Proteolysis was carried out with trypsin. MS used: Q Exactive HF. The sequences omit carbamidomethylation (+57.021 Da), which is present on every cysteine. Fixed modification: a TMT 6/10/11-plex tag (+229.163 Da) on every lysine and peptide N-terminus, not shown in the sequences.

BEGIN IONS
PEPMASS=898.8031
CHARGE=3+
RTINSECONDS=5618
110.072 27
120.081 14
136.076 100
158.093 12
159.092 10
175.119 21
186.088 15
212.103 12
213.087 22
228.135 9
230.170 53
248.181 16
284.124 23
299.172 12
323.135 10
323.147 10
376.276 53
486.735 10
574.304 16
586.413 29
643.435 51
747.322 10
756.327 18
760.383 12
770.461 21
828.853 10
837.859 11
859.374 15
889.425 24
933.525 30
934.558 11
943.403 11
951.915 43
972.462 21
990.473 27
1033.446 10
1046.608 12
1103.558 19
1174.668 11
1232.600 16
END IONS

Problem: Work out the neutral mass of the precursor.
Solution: It is 2693.387 Da, since (m/z − 1.00728) × 3 gives that value.

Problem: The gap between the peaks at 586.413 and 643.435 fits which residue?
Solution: The match is glycine (G): gap 57.022, residue mass 57.021.

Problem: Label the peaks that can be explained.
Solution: imm Y (136.076); internal-QG-CO (158.093); imm W (159.092); internal-QG (186.088); intact tag (230.170); y1 (376.276); b3 (574.304); y3 (586.413); y4 (643.435); b4 (760.383); b5 (889.425); y6 (934.558); b6-H2O (972.462); b6 (990.473); b7 (1103.558); b8 (1232.600)

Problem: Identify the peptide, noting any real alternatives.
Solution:
#1 DQTWETIEQTVAEYQGPLK (0.99)

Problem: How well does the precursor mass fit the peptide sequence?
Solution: The m/z calculates to 898.8057, so the error is -2.9 ppm.